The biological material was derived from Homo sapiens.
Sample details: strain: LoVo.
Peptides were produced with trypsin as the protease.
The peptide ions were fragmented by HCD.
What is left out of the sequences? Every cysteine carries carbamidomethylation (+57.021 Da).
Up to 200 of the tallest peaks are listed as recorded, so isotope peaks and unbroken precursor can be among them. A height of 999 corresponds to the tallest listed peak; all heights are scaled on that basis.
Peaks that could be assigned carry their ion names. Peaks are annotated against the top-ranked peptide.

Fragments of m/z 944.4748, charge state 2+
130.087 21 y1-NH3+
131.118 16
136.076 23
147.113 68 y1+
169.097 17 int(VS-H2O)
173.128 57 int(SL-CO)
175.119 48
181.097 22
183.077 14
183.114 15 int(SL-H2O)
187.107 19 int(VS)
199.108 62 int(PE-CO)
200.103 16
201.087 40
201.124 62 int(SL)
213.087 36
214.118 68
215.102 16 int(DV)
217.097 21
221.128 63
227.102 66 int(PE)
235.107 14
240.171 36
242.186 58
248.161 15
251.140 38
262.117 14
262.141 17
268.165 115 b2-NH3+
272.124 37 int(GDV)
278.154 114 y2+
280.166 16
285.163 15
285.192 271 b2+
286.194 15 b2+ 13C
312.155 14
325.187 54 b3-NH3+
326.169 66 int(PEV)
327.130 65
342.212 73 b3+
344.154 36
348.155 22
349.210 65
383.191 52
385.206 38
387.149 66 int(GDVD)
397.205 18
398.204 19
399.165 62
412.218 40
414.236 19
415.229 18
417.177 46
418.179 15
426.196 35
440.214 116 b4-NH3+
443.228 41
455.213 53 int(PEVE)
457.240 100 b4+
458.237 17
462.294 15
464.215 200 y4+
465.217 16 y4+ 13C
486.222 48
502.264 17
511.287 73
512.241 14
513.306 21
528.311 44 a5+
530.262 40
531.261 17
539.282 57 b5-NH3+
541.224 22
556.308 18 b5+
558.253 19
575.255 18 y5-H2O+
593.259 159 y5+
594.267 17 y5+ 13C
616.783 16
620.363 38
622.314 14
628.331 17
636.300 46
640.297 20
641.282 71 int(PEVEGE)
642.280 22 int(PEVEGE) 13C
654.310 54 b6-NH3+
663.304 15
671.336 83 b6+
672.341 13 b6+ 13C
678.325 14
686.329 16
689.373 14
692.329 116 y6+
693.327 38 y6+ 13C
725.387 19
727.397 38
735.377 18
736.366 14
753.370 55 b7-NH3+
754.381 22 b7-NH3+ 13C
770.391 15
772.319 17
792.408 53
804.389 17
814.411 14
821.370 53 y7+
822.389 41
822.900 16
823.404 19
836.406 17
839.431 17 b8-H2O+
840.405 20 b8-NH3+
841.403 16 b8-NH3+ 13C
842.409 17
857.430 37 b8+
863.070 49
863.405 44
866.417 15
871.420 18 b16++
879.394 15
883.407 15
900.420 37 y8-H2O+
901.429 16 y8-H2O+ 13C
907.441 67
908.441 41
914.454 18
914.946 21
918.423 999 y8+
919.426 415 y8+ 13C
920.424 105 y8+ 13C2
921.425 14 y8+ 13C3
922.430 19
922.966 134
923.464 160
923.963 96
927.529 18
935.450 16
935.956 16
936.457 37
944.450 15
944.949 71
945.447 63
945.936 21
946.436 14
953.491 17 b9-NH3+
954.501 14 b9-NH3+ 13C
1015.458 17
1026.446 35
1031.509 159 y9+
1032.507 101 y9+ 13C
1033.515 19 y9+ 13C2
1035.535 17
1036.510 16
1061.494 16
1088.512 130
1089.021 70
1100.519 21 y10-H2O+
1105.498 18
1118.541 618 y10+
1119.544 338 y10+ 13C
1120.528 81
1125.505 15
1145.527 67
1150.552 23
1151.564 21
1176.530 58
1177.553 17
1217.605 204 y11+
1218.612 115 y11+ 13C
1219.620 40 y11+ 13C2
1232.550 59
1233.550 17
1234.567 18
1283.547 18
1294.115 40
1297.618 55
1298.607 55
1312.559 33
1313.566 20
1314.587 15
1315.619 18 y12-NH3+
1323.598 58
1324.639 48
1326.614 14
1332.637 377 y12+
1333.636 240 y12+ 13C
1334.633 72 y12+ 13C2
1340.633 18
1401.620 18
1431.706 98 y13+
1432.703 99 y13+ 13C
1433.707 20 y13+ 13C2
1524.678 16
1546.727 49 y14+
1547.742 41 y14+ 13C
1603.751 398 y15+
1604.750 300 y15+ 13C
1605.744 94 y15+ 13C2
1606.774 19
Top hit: [Carbamyl]-LKGDVDVSLPEVEGEMK
How sure: 0.75
Other contenders: LK[Carbamyl]GDVDVSLPEVEGEMK (0.25)
Same sequence; the site is what is uncertain.
Protein match: Neuroblast differentiation-associated protein AHNAK (AHNAK, Q09666) | Protein positions: 1337-1353 | Organism: Homo sapiens | Observed mass: 1886.935 Da